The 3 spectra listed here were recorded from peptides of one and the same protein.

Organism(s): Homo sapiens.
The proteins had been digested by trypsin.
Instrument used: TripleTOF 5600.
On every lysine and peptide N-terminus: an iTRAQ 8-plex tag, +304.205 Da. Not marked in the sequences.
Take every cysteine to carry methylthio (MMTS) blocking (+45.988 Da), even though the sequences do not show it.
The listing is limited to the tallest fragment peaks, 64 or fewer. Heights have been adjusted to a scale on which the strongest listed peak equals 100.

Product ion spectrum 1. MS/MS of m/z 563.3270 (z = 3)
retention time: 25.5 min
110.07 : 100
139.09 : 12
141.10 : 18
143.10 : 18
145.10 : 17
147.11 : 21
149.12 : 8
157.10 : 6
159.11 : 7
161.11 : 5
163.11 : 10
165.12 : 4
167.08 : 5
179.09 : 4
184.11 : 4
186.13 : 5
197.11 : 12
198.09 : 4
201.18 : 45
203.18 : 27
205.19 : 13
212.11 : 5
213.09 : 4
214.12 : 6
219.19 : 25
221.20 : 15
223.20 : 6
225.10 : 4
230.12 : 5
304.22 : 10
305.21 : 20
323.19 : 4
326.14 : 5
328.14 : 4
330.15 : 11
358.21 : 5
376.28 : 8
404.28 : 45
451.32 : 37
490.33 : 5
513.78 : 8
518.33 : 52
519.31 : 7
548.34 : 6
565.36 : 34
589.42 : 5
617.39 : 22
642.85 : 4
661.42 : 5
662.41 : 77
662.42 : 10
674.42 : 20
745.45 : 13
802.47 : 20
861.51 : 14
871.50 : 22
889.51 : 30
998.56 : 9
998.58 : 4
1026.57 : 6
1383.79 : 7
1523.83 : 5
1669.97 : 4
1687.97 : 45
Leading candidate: VNVGAGSHPNK (confidence 0.99)
Matched peaks: 110.07 H immonium, 225.10 internal SH, 323.19 y3-NH3++, 376.28 a1, 404.28 b1, 451.32 y1, 490.33 a2, 513.78 b8++, 518.33 b2, 548.34 y2-NH3, 565.36 y2, 617.39 b3, 642.85 y10++, 662.41 y3, 674.42 b4, 745.45 b5, 802.47 b6, 861.51 a7, 871.50 b7-H2O, 889.51 b7, 1026.57 b8, 1687.97 precursor

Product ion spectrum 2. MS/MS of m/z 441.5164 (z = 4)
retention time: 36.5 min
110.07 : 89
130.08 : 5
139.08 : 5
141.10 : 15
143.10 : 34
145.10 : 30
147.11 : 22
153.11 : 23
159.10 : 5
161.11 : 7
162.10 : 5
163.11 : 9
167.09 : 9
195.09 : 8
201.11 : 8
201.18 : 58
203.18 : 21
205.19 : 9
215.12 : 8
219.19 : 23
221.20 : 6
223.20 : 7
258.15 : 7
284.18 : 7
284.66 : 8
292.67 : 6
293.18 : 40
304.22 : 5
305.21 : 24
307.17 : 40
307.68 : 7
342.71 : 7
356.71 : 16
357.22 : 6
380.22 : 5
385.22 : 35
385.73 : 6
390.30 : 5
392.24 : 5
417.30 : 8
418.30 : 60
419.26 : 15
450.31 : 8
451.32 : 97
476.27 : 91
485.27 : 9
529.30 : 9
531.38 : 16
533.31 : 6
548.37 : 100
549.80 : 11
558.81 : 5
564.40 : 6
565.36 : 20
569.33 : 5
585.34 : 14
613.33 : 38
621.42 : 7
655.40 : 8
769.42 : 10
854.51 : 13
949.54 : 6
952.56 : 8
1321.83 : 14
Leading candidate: NGHVGISFVPK (confidence 0.99)
Matched peaks: 110.07 H immonium, 167.09 internal GH-CO, 195.09 internal GH, 307.17 b3++, 356.71 b4++, 385.22 b5++, 419.26 b1, 451.32 y1, 476.27 b2, 485.27 b7++, 548.37 y2, 549.80 b8-H2O++, 558.81 b8++, 585.34 a3, 613.33 b3, 769.42 b5

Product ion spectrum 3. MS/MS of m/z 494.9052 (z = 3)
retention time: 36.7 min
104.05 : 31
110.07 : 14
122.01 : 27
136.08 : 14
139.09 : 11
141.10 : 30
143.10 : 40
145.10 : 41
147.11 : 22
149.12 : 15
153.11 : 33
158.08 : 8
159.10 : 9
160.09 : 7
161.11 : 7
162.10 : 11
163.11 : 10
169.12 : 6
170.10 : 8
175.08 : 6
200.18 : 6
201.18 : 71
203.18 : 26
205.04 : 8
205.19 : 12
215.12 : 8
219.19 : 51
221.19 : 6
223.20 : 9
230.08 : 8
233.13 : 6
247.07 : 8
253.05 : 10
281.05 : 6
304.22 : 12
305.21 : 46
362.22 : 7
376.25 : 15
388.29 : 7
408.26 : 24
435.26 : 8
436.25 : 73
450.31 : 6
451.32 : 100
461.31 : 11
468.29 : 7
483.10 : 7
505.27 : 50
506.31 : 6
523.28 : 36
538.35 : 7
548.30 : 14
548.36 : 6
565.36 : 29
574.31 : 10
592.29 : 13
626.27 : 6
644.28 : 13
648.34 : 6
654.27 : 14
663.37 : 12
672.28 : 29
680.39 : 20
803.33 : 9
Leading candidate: MSCMDNK (confidence 0.99)
Matched peaks: 104.05 M immonium, 305.21 cleaved tag, 408.26 a1, 436.25 b1, 451.32 y1, 483.10 internal SCMD, 505.27 b2-H2O, 523.28 b2, 565.36 y2, 644.28 a3, 654.27 b3-H2O, 663.37 y3-NH3, 672.28 b3, 680.39 y3, 803.33 b4

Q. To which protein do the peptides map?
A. Filamin-A (FLNA, P21333).